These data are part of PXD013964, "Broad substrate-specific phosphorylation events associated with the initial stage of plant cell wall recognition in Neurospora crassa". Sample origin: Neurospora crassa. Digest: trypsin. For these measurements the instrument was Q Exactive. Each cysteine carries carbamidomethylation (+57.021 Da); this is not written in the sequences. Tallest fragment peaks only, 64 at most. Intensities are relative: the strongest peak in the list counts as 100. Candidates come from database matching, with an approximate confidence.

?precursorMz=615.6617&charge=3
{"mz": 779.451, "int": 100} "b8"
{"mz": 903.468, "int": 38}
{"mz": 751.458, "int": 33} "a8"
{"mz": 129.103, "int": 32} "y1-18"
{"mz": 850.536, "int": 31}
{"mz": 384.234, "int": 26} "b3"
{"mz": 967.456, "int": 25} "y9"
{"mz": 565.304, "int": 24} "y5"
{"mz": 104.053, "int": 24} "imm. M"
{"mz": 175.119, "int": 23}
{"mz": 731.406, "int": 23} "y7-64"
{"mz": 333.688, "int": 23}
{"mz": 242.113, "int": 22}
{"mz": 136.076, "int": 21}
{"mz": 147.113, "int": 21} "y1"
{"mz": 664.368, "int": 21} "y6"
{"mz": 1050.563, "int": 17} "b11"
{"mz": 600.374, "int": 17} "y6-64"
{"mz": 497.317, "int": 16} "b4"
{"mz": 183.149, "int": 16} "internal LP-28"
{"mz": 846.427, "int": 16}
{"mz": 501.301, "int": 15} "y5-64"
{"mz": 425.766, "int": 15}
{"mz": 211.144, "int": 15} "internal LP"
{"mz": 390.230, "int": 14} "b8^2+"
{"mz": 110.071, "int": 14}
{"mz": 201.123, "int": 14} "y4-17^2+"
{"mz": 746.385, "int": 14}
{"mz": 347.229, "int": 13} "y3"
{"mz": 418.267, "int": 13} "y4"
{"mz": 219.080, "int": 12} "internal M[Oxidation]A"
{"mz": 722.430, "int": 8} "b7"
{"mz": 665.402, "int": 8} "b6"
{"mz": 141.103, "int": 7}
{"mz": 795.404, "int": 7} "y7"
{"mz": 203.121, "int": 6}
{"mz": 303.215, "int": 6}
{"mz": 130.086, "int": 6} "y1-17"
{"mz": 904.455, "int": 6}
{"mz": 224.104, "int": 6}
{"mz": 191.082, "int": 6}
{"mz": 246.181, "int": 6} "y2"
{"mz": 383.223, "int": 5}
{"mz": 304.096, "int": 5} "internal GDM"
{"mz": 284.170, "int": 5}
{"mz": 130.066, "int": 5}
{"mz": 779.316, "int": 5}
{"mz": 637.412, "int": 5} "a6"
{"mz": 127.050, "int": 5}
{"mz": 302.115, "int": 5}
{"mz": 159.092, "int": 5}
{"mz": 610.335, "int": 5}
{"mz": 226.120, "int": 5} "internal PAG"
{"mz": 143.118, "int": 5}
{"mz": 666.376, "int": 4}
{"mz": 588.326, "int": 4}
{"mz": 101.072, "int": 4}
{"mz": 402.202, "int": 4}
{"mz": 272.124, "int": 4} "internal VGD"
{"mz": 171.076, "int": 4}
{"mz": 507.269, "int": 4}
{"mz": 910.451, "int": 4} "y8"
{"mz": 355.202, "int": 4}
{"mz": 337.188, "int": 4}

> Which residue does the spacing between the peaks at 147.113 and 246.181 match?
Subtraction gives 99.068, which matches the residue mass of valine (V) (99.068).

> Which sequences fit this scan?
- LNRLPAGGVGDMVM[Oxidation]ATVK - 98%

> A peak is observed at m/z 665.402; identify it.
m/z 665.402 is labelled b6, which refers to the first 6 residues (LNRLPA), charge 1+.

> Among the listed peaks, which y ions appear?
y1, y2, y3, y4, y5, y6, y7, y8 and y9.

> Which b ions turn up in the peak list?
b3, b4, b6, b7, b8 and b11.